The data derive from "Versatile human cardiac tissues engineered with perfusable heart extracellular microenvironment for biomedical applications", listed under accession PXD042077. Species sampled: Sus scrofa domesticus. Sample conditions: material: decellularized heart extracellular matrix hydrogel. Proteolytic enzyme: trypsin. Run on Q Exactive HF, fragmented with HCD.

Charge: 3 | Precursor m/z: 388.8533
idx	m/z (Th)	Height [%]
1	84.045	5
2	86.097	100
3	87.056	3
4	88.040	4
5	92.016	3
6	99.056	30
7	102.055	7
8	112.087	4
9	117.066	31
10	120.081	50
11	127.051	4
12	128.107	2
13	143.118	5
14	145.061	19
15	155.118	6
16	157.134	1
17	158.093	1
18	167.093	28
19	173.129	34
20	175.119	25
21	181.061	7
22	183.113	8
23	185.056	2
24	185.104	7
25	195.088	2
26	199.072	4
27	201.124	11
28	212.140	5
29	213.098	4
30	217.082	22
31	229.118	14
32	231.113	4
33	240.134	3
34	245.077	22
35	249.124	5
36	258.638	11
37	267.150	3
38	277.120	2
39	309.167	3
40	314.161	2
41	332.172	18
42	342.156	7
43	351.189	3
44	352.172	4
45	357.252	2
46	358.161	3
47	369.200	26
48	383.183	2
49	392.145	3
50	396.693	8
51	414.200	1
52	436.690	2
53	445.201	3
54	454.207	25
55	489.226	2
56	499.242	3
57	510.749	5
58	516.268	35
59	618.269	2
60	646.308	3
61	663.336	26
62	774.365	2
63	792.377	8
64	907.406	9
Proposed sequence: GSLDEFFH[+57.0215]R (prob. 90%)
PTMs: carbamidomethylation on H8
Formula: C52H73N15O16
Monoisotopic mass: 1163.5360 Da
Mass error: +1.8 ppm
Explained intensity: 83%
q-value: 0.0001
Observed mass: 1163.538 Da
Stretches of unproven order: G1-S2
Peak identities: [(86.097, "imm(L/I)"), (120.081, "imm(F)"), (516.268, "y3"), (173.129, "int. SL-CO"), (117.066, "a2"), (663.336, "y4"), (369.200, "y2"), (454.207, "y6^2+"), (175.119, "y1"), (217.082, "int. DE-CO"), (245.077, "int. DE"), (145.061, "b2"), (332.172, "y4^2+"), (229.118, "int. LD"), (201.124, "int. SL"), (258.638, "y3^2+"), (907.406, "y6"), (183.113, "int. SL-H2O"), (792.377, "y5"), (396.693, "y5^2+"), (102.055, "imm(E)"), (342.156, "int. FH[+57.0215]"), (185.104, "y2^2+"), (84.045, "imm(E-H2O)"), (249.124, "int. EF-CO"), (510.749, "y7^2+"), (112.087, "imm(R-NH3)"), (88.040, "imm(D)"), (127.051, "b2-H2O"), (352.172, "y2-NH3"), (392.145, "int. DEF"), (240.134, "b3-H2O"), (445.201, "y6-H2O^2+"), (499.242, "y3-NH3"), (358.161, "int. LDE"), (351.189, "y2-H2O"), (646.308, "y4-NH3"), (489.226, "int. FFH[+57.0215]"), (774.365, "y5-H2O"), (277.120, "int. EF"), (618.269, "int. EFFH[+57.0215]"), (314.161, "int. FH[+57.0215]-CO"), (158.093, "y1-NH3")]